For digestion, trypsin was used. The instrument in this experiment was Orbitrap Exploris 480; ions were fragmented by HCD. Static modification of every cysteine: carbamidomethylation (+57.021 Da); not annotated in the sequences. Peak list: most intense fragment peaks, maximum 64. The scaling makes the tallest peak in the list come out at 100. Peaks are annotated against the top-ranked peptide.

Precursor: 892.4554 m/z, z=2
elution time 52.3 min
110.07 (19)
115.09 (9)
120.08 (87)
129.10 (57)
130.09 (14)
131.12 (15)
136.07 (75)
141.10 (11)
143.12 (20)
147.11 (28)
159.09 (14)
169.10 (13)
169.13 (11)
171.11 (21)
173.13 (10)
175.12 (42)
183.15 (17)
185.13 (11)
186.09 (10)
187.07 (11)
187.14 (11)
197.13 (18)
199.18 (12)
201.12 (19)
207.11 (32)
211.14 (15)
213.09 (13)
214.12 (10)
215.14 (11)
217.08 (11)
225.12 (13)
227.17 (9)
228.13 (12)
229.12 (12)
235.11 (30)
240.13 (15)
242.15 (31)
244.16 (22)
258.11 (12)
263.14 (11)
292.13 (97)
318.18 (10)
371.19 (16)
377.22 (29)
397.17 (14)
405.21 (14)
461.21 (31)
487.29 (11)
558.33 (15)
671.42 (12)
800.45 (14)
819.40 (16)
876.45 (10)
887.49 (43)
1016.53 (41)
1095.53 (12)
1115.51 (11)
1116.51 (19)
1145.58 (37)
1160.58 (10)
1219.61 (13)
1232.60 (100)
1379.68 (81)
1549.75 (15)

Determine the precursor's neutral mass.
In daltons, 1782.896, from (m/z − 1.00728) × 2.

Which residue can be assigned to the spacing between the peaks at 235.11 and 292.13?
gap=57.02; residue=glycine (G); residue mass=57.02

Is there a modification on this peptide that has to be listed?
No, there is none to report.

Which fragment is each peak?
- 120.08: imm. F
- 136.07: imm. Y
- 143.12: int. GL-CO
- 171.11: int. GL
- 175.12: y1
- 185.13: int. LA
- 207.11: a2
- 217.08: int. SE
- 235.11: b2
- 292.13: b3
- 318.18: int. GLF
- 377.22: a4
- 405.21: b4
- 487.29: y4
- 558.33: y5
- 671.42: y6
- 800.45: y7
- 887.49: y8
- 1016.53: y9
- 1145.58: y10
- 1232.60: y11
- 1379.68: y12
- 1549.75: y14

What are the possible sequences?
AYGLFSEESELAQALR 0.90